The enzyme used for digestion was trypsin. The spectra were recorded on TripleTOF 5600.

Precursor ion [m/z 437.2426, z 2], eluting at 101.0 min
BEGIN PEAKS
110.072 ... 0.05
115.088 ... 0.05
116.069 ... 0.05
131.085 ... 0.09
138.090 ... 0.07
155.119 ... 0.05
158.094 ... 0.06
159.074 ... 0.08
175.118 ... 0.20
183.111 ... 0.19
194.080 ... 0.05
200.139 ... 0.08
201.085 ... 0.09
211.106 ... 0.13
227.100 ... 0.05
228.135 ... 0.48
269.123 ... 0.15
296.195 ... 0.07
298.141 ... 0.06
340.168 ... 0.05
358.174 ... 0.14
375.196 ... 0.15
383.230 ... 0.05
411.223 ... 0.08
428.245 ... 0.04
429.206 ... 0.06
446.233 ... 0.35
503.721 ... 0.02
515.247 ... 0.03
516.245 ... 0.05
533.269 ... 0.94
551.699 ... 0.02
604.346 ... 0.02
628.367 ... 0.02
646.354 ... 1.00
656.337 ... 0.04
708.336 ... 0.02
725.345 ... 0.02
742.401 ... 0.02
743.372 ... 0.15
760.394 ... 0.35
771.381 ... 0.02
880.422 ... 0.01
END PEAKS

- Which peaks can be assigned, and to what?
  175.118 (y1); 375.196 (y3); 446.233 (y4); 533.269 (y5); 646.354 (y6); 760.394 (y7); 228.135 (b2); 428.245 (b4); 158.094 (y1-NH3); 358.174 (y3-NH3); 429.206 (y4-NH3); 515.247 (y5-H2O); 516.245 (y5-NH3); 743.372 (y7-NH3); 211.106 (b2-NH3); 411.223 (b4-NH3); 200.139 (a2); 159.074 (int(SA)); 201.085 (int(AE))

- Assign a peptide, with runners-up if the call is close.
  * LNISAAER | 0.99

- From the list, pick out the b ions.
  b2 and b4.

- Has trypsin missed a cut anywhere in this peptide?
  Zero missed sites.

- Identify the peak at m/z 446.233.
  m/z 446.233, ion y4, the last 4 residues (AAER), charge 1+.